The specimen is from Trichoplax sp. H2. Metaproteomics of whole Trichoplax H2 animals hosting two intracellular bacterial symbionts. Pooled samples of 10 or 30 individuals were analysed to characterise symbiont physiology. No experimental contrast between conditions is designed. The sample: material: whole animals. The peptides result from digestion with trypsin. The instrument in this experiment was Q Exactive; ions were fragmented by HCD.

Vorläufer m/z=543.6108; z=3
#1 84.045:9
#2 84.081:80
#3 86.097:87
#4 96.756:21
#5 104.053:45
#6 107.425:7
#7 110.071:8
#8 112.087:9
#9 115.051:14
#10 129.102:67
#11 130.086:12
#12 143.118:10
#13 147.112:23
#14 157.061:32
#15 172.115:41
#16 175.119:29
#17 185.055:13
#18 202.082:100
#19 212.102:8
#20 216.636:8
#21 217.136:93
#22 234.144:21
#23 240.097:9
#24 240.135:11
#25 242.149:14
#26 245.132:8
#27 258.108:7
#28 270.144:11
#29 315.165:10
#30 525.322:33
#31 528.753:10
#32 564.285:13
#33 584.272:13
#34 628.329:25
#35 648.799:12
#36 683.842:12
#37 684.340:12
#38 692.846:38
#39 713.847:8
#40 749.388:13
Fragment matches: 175.119 y1 +R; 216.636 y3²⁺ +TR; 564.285 y9²⁺; 628.329 y10²⁺ +K; 692.846 y11²⁺ +E; 749.388 y12²⁺ +I; 245.132 b2 +MI; 683.842 y11-H2O²⁺; 217.136 a2; 315.165 internal-NIS; 84.045 immonium E-H2O; 84.081 immonium K-NH3; 86.097 immonium L/I; 104.053 immonium M; 110.071 immonium H; 112.087 immonium R-NH3; 684.340 y11-H2O²⁺ M+1
Match: MIEKENISHDTRR (confident, 99%)
Molecular formula: C66H113N23O23S | Precursor mass error: +0.3 ppm | Explained intensity: 50% | Cleavages seen: 6 of 12 | Protein: NADH-cytochrome b5 reductase (TRIADDRAFT_52127, B3RLU5) | Location: 120-132